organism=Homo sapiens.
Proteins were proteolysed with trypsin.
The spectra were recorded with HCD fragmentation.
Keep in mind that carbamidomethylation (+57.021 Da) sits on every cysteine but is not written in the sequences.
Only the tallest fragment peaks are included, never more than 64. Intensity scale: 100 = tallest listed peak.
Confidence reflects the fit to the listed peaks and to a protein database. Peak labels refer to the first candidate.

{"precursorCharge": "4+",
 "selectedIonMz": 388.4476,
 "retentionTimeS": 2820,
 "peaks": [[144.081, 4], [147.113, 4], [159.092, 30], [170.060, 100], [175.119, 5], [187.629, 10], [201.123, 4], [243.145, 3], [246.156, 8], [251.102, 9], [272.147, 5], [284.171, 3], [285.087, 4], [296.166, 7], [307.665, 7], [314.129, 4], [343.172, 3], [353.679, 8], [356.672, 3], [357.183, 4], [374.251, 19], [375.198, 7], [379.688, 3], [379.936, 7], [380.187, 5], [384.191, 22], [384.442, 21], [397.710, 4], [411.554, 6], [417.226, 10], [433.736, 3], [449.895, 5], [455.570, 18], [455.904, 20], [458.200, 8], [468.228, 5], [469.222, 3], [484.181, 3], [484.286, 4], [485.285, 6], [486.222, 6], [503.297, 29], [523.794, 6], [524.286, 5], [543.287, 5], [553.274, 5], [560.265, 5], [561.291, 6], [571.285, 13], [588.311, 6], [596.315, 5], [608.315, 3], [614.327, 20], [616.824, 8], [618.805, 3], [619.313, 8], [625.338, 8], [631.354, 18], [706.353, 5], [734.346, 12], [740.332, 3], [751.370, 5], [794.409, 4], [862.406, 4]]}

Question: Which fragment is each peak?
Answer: 147.113 is y1 +K | 374.251 is y3 +AR | 187.629 is y3^2 | 503.297 is y4 +E | 631.354 is y5 +Q | 794.409 is y6 +Y | 397.710 is y6^2 | 625.338 is y10^2 | 417.226 is y10^3 | 455.570 is y11^3 +D | 485.285 is y4-18 | 243.145 is y4-18^2 | 614.327 is y5-17 | 307.665 is y5-17^2 | 523.794 is y8-17^2 | 588.311 is y9-17^2 | 616.824 is y10-17^2 | 314.129 is b5-17^2 | 740.332 is b6-17 | 384.191 is p-17^4 | 343.172 is int(GER) | 458.200 is int(DGER) | 159.092 is imm(W) | 384.442 is p-17^4 iso1 | 455.904 is y11^3 iso1

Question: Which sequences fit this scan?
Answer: WDGERLYQEARK
Probability: 0.99